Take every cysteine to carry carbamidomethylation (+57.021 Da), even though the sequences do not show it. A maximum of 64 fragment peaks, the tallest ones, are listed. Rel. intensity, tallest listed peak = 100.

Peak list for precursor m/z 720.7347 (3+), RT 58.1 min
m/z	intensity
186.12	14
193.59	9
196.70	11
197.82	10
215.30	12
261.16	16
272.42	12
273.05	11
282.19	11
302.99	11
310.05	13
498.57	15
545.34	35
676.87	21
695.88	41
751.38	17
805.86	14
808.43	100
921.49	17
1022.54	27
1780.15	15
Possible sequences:
1. GKFLVPGAPTGLTGLGTHPSPR (90%)
Theoretical neutral mass: 2159.1851 Da
Backbone bonds with an ion: 6 of 21
Species: Chaetomium thermophilum
Neutral mass: 2159.182 Da
Stretches of unproven order: G1-K2, F3-V5, P6-A8, P9-L12, G14-L15, G16-R22
Peak assignments:
808.43: y17++
695.88: y14++
545.34: b5
1022.54: y10
921.49: y9
751.38: y7
261.16: int(FL)
186.12: b2

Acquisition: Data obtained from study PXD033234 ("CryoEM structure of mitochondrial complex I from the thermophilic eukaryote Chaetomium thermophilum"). This sample is of Thermochaetoides thermophila origin. Experimental condition: material: purified mitochondrial complex I. Enzymatic digestion was performed using trypsin. Instrument and fragmentation method: Orbitrap Fusion Lumos, HCD.